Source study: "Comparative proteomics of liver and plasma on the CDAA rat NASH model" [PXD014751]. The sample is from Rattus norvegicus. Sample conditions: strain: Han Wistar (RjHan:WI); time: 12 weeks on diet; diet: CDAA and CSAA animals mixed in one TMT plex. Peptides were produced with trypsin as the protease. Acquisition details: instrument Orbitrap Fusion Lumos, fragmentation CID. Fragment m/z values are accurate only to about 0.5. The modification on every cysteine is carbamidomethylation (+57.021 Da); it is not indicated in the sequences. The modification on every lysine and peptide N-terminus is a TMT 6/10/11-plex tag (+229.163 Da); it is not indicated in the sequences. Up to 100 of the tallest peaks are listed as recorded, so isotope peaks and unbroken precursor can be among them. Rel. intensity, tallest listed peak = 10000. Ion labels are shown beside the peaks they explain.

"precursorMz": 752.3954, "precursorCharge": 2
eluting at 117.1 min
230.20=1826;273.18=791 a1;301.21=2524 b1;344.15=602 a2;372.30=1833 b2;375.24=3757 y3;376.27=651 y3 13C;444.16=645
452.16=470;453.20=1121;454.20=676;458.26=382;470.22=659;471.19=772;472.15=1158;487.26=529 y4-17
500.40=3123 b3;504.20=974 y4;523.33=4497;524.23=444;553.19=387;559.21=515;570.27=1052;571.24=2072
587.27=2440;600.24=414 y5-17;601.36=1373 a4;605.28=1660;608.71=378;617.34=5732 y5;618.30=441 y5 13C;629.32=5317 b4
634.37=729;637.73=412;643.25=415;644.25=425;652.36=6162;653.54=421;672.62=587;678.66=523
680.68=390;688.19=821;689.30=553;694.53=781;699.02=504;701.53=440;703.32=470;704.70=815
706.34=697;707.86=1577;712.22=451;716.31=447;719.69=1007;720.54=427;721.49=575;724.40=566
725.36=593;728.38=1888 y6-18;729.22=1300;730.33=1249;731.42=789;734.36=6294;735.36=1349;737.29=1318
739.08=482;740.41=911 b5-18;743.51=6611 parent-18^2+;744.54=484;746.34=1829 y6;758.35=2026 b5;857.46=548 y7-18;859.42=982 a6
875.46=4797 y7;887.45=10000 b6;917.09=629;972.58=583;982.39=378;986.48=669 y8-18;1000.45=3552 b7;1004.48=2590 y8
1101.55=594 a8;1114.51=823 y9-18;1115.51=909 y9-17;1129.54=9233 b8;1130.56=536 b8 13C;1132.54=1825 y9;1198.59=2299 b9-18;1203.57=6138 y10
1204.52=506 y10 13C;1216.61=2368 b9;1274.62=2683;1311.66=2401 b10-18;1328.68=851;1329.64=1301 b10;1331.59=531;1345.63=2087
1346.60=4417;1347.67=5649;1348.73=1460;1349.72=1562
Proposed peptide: AAQEEELESLR [99%]
Mods: only the fixed ones | Formula: C60[13C]4H107N16[15N]O24 | Monoisotopic mass: 1502.7779 Da | Matched intensity: 55% | Bonds covered: 10 of 10 | From protein: Coiled-coil domain-containing protein 22 (Ccdc22, P86182) | Precursor neutral mass: 1502.776 Da | Order not shown by the fragments: none